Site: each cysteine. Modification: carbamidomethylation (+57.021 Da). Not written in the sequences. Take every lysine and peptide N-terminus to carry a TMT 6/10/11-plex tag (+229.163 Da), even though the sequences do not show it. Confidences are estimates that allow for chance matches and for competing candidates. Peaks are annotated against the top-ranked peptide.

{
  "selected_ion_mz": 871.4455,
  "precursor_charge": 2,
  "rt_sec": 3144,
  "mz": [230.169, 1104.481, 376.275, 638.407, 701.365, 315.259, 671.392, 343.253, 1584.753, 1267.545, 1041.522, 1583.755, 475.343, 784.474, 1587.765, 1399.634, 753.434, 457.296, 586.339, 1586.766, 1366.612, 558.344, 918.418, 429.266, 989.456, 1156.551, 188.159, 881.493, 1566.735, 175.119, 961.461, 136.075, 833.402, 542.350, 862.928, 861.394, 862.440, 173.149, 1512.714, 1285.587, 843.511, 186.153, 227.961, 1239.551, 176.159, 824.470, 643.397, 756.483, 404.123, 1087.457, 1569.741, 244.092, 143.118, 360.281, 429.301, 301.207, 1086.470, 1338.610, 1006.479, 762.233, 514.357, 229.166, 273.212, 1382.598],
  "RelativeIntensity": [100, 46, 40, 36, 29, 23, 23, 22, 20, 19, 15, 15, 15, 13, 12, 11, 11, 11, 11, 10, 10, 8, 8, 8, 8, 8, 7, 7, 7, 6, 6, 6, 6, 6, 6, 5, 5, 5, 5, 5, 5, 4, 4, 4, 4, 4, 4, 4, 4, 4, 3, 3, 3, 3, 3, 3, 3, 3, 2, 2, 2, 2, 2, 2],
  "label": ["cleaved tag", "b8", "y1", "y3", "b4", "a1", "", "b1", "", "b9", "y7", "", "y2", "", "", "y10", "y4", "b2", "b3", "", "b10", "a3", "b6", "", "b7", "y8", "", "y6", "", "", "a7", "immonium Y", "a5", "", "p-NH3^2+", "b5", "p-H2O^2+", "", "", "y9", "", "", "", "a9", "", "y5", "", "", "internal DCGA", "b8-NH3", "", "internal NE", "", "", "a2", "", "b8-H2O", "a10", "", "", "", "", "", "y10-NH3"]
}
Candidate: INEDCGADYVK (0.99)
PTMs: only the fixed ones | Elemental formula: C69[13C]8H122N16[15N]2O25S | Explained intensity: 73% | Cleavages seen: 10 of 10 | From protein: Phosphoacetylglucosamine mutase (nst, Q9VTZ4) | Location: 250-260 | Order not shown by the fragments: none

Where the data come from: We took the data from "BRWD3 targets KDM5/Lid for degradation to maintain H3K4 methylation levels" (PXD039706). Species of origin: Drosophila melanogaster. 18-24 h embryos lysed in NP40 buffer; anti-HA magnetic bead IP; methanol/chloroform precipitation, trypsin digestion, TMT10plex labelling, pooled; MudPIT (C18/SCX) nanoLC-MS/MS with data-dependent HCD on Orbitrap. The sample: material: embryos; time: 18-24 h after egg laying; extract: anti-HA immunoprecipitation; mixed conditions: BRWD3-HA IP and Oregon-R control IP, 3 replicates each. Digest: trypsin. Acquired on Orbitrap Fusion with HCD.